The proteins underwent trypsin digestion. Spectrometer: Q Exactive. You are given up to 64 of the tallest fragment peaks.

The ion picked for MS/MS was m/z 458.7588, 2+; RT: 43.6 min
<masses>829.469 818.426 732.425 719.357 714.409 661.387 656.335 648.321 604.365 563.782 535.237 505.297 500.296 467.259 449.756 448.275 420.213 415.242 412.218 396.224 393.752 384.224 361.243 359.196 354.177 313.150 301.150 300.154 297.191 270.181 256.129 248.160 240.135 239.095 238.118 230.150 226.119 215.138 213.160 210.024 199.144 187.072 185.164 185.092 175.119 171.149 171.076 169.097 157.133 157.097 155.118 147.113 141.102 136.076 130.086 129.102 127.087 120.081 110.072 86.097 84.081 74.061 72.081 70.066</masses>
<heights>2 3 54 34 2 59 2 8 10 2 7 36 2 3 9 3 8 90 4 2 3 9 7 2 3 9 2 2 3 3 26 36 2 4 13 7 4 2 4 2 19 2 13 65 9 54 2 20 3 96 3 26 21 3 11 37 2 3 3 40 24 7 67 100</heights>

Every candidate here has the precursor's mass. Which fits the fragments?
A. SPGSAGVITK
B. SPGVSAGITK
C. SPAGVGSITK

Candidate C. Number of matched b and y ions: 7 for A, 7 for B and 14 for C.

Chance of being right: 0.99
Fragment matches:
mz,ion
147.113,y1
248.160,y2
361.243,y3
448.275,y4
505.297,y5
604.365,y6
661.387,y7
732.425,y8
829.469,y9
415.242,y9++
185.092,b2
256.129,b3
313.150,b4
412.218,b5
129.102,y1-H2O
130.086,y1-NH3
230.150,y2-H2O
714.409,y8-H2O
238.118,b3-H2O
157.097,a2
384.224,a5
449.756,precursor-H2O++
141.102,int. PA-CO
169.097,int. PA
215.138,int. IT
226.119,int. PAG
301.150,int. GVGS
70.066,Imm-P
72.081,Imm-V
74.061,Imm-T
84.081,Imm-K-NH3
86.097,Imm-L/I
Looks chimeric with: VVALDGDTK, charge 2, m/z 459.25; its peaks: b2 199.144, b3 270.181, y5 535.237, y6 648.321, y7 719.357, y8 818.426